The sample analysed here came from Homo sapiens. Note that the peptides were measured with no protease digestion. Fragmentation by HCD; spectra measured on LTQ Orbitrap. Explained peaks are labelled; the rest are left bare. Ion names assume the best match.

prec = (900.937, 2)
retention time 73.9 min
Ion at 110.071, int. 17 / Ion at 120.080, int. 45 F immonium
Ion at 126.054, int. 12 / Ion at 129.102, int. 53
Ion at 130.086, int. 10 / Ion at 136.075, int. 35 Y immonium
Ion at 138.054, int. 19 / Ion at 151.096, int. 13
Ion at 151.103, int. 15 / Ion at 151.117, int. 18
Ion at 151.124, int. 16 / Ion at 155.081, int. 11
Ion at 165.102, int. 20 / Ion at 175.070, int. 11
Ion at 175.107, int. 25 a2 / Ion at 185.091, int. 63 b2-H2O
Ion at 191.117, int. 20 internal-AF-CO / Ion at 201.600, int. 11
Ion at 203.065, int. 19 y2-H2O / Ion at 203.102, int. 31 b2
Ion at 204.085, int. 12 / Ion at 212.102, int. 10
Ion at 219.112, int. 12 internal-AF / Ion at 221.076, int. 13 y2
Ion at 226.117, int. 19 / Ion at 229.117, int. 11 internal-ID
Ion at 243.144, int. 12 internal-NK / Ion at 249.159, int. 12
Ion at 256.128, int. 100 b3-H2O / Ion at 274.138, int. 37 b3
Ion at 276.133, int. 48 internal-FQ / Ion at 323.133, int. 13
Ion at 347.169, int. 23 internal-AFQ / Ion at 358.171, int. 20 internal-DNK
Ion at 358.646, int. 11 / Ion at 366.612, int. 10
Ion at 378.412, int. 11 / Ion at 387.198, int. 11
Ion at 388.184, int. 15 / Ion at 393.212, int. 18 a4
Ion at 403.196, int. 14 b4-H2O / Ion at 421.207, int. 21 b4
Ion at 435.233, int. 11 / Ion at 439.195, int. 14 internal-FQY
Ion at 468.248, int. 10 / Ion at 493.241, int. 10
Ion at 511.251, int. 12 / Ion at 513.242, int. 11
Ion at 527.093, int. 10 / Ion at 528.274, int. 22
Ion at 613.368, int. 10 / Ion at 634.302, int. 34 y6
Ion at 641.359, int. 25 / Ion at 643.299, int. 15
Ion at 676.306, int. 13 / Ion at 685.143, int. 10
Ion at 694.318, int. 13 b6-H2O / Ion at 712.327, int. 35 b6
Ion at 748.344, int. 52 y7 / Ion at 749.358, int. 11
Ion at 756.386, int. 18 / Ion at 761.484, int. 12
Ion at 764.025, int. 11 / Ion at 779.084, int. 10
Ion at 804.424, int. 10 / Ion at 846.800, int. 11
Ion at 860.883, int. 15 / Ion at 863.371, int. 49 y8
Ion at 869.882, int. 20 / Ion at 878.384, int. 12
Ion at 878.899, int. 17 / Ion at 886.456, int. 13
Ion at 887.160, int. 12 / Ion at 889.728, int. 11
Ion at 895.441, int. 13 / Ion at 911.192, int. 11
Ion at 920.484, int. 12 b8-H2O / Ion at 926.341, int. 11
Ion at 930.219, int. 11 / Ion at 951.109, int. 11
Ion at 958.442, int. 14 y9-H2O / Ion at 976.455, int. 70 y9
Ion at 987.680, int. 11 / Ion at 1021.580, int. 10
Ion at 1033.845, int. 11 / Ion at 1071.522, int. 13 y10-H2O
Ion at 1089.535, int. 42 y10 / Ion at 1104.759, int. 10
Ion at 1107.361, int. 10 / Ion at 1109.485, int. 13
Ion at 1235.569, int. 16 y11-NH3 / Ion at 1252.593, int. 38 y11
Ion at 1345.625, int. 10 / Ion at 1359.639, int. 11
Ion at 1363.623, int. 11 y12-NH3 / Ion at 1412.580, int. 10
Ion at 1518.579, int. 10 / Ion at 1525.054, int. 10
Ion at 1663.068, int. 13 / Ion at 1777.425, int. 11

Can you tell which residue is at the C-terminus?
D = aspartate.

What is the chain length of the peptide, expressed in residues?
16 residues.

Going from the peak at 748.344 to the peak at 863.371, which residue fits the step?
The peaks are 115.027 apart, matching aspartate (D) with residue mass 115.027.

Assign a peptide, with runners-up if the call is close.
TTAFQYIIDNKGIDSD
Confidence: 0.99